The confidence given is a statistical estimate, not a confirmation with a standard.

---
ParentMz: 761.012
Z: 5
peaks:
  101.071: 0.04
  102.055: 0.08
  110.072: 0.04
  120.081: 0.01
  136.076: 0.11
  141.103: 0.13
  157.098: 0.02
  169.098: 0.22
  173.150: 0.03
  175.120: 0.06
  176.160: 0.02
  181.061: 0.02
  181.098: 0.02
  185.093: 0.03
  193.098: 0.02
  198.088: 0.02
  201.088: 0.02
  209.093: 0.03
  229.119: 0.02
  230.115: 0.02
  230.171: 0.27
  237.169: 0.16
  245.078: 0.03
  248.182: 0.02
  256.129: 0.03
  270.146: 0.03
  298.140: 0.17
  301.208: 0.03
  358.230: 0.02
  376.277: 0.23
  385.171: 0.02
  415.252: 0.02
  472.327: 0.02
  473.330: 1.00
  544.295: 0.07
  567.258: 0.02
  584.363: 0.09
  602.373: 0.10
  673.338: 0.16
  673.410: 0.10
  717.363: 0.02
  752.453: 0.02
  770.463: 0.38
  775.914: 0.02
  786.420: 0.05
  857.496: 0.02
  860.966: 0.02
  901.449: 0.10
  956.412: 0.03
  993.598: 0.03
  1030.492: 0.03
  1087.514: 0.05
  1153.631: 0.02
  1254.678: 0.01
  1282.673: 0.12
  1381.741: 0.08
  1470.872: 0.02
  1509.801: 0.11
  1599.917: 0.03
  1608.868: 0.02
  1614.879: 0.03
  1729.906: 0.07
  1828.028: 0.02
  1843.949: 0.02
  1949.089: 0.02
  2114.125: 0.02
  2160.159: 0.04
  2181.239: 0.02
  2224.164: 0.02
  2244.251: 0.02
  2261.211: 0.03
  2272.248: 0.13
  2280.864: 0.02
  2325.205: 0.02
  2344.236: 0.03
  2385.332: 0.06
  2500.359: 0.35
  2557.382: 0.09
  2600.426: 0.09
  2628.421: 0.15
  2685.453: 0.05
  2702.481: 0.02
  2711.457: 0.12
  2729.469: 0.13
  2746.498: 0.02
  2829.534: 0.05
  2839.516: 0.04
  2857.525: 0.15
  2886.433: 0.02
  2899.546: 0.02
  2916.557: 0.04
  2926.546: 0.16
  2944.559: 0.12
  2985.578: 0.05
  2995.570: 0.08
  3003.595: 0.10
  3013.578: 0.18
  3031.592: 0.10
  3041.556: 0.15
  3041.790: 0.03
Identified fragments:
- 473.330: y2
- 770.463: y5
- 2500.359: b18
- 230.171: tag ion
- 376.277: y1
- 169.098: internal-PA
- 3013.578: b24-H2O
- 298.140: internal-PAE
- 2926.546: b23-H2O
- 237.169: y2++
- 673.338: b5
- 2628.421: b20
- 2857.525: b22
- 141.103: internal-PA-CO
- 2272.248: b16
- 2729.469: b21
- 2944.559: b23
- 2711.457: b21-H2O
- 3031.592: b24
- 602.373: y3
- 901.449: b7
- 3003.595: a24
- 673.410: y4
- 584.363: y3-H2O
- 2557.382: b19
- 2600.426: a20
- 102.055: immonium E
- 1729.906: b13
- 544.295: b4
- 2385.332: b17
- 2829.534: a22
- 786.420: b6
- 1087.514: b9
- 101.071: immonium Q
- 2839.516: b22-H2O
- 2916.557: a23
- 301.208: b1
- 245.078: internal-DE
- 1614.879: b12
- 185.093: internal-SP
- 256.129: internal-SPA
- 1030.492: b8
- 229.119: internal-LD
- 230.115: internal-TQ
- 1843.949: b14
- 2244.251: a16
- 752.453: y5-H2O
- 857.496: y6
- 385.171: internal-SPAE
- 201.088: internal-AE
- 415.252: b3
- 157.098: internal-GV
- 358.230: b2
Matches: {"(tmt)-AGGEELDEGVAK(tmt)DNAK(tmt)IDGATQSSPAEPK(tmt)": "99%"}
Chemical formula: C151[13C]16H274N38[15N]4O57; Monoisotopic mass: 3800.0251 Da; Cleavages seen: 25 of 28; Protein: Leucine-rich repeat flightless-interacting protein 1 (LRRFIP1, Q32MZ4); Stretches of unproven order: V10-K12, A15-K16

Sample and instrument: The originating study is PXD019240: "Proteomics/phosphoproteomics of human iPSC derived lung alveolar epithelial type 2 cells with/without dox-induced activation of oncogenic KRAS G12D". The sample originates from Homo sapiens. Experimental condition: strain: iPSC line with NKX2-1 GFP and SFTPC tdTomato reporters; material: iPSC-derived alveolar epithelial type 2 cells; genotype: doxycycline-inducible KRAS G12D in AAVS1; extract: whole proteome; tmt mix: doxycycline vs vehicle. Enzymatic digestion was performed using trypsin. Tandem mass spectra were obtained on Q Exactive HF-X. Note that fragments of known charge are reported as if singly charged.